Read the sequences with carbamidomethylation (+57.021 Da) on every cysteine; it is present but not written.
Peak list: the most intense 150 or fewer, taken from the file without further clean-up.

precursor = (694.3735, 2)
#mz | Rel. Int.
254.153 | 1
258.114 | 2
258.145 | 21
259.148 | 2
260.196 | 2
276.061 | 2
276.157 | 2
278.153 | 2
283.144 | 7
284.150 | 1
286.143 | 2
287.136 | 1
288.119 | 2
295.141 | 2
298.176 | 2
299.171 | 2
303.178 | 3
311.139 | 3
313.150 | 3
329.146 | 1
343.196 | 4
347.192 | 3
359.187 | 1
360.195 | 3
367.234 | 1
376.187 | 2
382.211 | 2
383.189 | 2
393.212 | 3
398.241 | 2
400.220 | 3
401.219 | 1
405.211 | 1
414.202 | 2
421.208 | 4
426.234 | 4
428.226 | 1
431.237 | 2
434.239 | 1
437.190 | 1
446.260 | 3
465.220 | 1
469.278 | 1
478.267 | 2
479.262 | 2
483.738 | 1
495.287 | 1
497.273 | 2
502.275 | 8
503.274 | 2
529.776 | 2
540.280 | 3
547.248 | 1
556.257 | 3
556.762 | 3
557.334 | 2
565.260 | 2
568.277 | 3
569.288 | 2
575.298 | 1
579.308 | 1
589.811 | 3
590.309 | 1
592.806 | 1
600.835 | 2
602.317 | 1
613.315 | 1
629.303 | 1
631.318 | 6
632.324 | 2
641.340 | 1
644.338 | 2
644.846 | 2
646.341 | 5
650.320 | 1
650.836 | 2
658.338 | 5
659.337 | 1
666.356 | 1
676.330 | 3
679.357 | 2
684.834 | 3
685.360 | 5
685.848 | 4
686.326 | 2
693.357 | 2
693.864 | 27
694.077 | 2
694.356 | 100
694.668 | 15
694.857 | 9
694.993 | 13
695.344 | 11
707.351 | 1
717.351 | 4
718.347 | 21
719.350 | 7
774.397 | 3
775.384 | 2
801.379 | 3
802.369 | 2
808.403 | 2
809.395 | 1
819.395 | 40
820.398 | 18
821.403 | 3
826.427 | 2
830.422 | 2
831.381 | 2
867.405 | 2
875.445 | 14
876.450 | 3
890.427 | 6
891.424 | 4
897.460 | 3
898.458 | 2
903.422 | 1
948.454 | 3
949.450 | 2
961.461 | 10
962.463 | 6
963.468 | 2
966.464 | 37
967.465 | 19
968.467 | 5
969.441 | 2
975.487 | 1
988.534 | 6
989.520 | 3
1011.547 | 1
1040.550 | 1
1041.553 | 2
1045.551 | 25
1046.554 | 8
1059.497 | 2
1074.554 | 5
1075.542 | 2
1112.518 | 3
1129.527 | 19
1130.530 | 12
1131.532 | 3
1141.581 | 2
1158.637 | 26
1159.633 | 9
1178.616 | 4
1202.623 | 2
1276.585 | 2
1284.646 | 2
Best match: TQLGLTQAEVAEK (prob. 0.99)
Modifications: none
Formula: C59H102N16O22
Intensity explained: 20%
Bond coverage: 10 of 12
Protein's organism: Myxococcus xanthus
Stretches of unproven order: T1-Q2, E12-K13
Explained peaks:
258.145,y2-H2O
259.148,y2-H2O iso1
276.157,y2
299.171,internal QLG
329.146,internal QAE
343.196,b3
347.192,y3
382.211,b4-H2O
383.189,b4-NH3
400.220,b4
401.219,b4 iso1
446.260,y4
495.287,b5-H2O
575.298,y5
646.341,y6
774.397,y7
875.445,y8
876.450,y8 iso1
988.534,y9
1041.553,b10
1045.551,y10
1046.554,y10 iso1
1158.637,y11
1159.633,y11 iso1
Probably mixed in: SGIYFTSEAQQR, 2+, precursor 693.83. Ions: y2 303.178, b4 421.208, y3 431.237, y4 502.275, b5 568.277, y5 631.318, y6 718.347, y7 819.395, y8 966.464, y9 1129.527

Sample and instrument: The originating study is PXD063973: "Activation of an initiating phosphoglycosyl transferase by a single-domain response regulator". The biological source of the sample is Myxococcus xanthus DK 1622. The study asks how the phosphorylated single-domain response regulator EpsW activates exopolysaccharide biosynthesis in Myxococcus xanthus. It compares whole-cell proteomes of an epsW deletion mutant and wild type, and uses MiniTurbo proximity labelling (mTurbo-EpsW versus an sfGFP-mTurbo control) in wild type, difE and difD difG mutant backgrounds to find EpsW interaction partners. Recorded for this sample: strain: DK1622 background; material: cells. The peptides come from proteins digested with trypsin. Instrument and fragmentation method: Orbitrap Exploris 480, HCD.